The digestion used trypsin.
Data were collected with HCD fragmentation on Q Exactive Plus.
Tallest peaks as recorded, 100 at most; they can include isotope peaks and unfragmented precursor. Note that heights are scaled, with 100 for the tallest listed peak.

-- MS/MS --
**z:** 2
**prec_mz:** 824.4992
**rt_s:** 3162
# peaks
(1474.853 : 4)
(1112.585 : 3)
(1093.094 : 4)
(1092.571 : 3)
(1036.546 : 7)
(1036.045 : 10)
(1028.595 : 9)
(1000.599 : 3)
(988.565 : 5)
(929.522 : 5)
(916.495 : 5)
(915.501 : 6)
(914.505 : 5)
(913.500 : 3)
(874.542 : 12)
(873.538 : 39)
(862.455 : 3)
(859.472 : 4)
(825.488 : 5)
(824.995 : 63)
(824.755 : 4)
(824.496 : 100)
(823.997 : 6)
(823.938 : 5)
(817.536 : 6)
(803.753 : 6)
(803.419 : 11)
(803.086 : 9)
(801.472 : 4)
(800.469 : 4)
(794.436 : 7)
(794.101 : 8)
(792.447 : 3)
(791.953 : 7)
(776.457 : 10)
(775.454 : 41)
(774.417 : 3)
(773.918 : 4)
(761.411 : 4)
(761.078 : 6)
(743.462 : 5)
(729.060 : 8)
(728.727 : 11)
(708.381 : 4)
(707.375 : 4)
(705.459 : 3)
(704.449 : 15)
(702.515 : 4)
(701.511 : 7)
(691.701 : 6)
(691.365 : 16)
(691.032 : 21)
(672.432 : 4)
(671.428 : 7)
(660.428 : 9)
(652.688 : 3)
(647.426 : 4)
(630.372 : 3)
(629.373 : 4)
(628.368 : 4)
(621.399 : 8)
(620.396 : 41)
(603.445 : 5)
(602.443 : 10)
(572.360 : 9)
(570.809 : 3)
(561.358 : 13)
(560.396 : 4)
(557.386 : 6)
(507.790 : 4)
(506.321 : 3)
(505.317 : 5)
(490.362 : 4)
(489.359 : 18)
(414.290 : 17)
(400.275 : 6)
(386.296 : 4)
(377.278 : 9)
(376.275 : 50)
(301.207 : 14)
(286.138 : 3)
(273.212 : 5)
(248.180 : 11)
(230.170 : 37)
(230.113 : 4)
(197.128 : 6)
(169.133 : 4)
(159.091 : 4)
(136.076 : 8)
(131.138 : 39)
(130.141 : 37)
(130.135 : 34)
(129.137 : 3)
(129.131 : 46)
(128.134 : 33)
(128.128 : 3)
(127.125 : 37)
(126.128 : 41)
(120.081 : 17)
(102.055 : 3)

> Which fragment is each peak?
| m/z | ion |
|---|---|
| 120.081 | imm. F |
| 126.128 | tag reporter |
| 127.125 | tag reporter |
| 128.128 | tag reporter |
| 128.134 | tag reporter |
| 129.131 | tag reporter |
| 129.137 | tag reporter |
| 130.135 | tag reporter |
| 130.141 | tag reporter |
| 131.138 | tag reporter |
| 230.170 | tag ion |
| 273.212 | a1+ |
| 301.207 | b1+ |
| 376.275 | y1+ |
| 377.278 | y1+ M+1 |
| 386.296 | a2+ |
| 414.290 | b2+ |
| 561.358 | b3+ |
| 620.396 | y3+ |
| 621.399 | y3+ M+1 |
| 660.428 | b4+ |
| 775.454 | b5+ |
| 776.457 | b5+ M+1 |
| 824.496 | parent++ |
| 824.995 | parent++ M+1 |
| 873.538 | y6+ |
| 874.542 | y6+ M+1 |
| 929.522 | b7+ |
| 988.565 | y7+ |
| 1000.599 | a8+ |
| 1028.595 | b8+ |

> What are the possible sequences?
[TMT6plex]-AIFVDPGVPFK[TMT6plex] 0.99

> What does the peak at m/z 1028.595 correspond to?
At m/z 1028.595: b8+, corresponding to the first 8 residues (AIFVDPGV), charge 1+.

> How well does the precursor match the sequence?
Computed m/z 824.4974, giving +2.2 ppm error.

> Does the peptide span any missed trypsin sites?
Zero.